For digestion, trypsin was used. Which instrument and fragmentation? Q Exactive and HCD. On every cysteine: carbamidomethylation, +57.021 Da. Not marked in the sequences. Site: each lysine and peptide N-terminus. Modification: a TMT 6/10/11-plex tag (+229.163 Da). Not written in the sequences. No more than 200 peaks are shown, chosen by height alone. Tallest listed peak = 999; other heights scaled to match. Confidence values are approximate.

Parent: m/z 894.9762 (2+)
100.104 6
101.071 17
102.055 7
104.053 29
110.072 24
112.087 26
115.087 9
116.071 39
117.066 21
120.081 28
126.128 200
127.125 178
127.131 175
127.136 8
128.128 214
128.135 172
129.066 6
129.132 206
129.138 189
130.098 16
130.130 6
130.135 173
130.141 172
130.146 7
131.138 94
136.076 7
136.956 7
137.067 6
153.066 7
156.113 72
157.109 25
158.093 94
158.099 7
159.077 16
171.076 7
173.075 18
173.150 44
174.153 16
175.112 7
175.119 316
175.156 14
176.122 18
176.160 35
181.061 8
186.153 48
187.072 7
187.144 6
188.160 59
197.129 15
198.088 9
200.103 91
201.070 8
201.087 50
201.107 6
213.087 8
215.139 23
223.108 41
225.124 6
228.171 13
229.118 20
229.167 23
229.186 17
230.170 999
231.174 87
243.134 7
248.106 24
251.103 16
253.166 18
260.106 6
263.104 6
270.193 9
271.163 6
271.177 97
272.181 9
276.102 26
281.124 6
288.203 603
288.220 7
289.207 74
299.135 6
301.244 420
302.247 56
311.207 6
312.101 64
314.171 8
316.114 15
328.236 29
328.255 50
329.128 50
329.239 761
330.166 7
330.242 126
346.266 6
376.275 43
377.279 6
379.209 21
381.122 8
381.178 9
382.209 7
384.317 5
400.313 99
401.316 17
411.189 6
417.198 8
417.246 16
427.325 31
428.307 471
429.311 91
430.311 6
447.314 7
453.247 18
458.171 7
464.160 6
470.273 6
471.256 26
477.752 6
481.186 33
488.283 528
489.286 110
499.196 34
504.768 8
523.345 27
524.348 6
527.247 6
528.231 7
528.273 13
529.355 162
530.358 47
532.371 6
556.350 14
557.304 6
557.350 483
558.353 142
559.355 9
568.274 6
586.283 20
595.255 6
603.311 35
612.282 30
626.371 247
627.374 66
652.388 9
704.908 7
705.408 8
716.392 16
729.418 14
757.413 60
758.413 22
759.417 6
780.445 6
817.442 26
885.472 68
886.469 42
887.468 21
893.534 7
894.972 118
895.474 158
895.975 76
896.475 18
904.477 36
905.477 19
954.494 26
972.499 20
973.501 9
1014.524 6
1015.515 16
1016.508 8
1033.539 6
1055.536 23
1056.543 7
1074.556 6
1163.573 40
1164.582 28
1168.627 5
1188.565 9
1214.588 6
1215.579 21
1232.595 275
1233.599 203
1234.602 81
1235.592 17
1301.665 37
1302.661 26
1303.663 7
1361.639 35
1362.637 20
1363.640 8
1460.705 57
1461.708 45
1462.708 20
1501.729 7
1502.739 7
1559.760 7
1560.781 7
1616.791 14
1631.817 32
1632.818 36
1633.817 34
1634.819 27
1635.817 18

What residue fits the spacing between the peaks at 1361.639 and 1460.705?
With a residue mass of 99.068, valine (V) matches the gap of 99.066.

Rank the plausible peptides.
VVES[-18.0106]MQSTLDAEIR (highly likely)

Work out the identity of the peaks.
101.071 = imm(Q) | 102.055 = imm(E) | 104.053 = imm(M) | 112.087 = imm(R-NH3) | 126.128 = tag reporter | 127.125 = tag reporter | 127.131 = tag reporter | 127.136 = tag reporter | 128.128 = tag reporter | 128.135 = tag reporter | 129.132 = tag reporter | 129.138 = tag reporter | 130.130 = tag reporter | 130.135 = tag reporter | 130.141 = tag reporter | 130.146 = tag reporter | 131.138 = tag reporter | 157.109 = y1-H2O | 158.093 = y1-NH3 | 159.077 = DA-CO internal | 173.075 = S[-18.0106]M-CO internal | 175.119 = y1 | 176.122 = y1 isotope | 187.072 = DA internal | 187.144 = TL-CO internal | 197.129 = TL-H2O internal | 201.070 = S[-18.0106]M internal | 201.087 = AE internal | 215.139 = TL internal | 225.124 = EI-H2O internal | 229.118 = VE internal | 230.170 = intact tag | 231.174 = intact tag isotope | 243.134 = EI internal | 260.106 = MQ internal | 270.193 = y2-H2O | 271.177 = y2-NH3 | 272.181 = y2-NH3 isotope | 288.203 = y2 | 289.207 = y2 isotope | 301.244 = a1 | 302.247 = a1 isotope | 314.171 = AEI internal | 316.114 = DAE internal | 329.128 = S[-18.0106]MQ internal | 329.239 = b1 | 330.166 = TLD internal | 330.242 = b1 isotope | 400.313 = a2 | 401.316 = a2 isotope | 417.198 = STLD internal | 417.246 = y3 | 428.307 = b2 | 429.311 = b2 isotope | 430.311 = b2 2nd isotope | 458.171 = ES[-18.0106]MQ internal | 470.273 = y4-H2O | 471.256 = y4-NH3 | 488.283 = y4 | 489.286 = y4 isotope | 529.355 = a3 | 530.358 = a3 isotope | 557.350 = b3 | 558.353 = b3 isotope | 559.355 = b3 2nd isotope | 586.283 = y5-NH3 | 603.311 = y5 | 626.371 = b4 | 627.374 = b4 isotope | 716.392 = y6 | 729.418 = a5 | 757.413 = b5 | 758.413 = b5 isotope | 759.417 = b5 2nd isotope | 817.442 = y7 | 885.472 = b6 | 886.469 = b6 isotope | 887.468 = b6 2nd isotope | 894.972 = p++ | 895.474 = p++ isotope | 895.975 = p++ 2nd isotope | 896.475 = p++ 3rd isotope | 904.477 = y8 | 905.477 = y8 isotope | 954.494 = b7-H2O | 972.499 = b7 | 973.501 = b7 isotope | 1014.524 = y9-H2O | 1015.515 = y9-NH3 | 1055.536 = b8-H2O | 1056.543 = b8-H2O isotope | 1163.573 = y10 | 1164.582 = y10 isotope | 1168.627 = b9-H2O | 1214.588 = y11-H2O | 1215.579 = y11-NH3 | 1232.595 = y11 | 1233.599 = y11 isotope | 1234.602 = y11 2nd isotope | 1301.665 = b10 | 1302.661 = b10 isotope | 1303.663 = b10 2nd isotope | 1361.639 = y12 | 1362.637 = y12 isotope | 1363.640 = y12 2nd isotope | 1460.705 = y13 | 1461.708 = y13 isotope | 1462.708 = y13 2nd isotope | 1501.729 = b12 | 1502.739 = b12 isotope

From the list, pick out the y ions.
y1, y2, y3, y4, y5, y6, y7, y8, y10, y11, y12 and y13.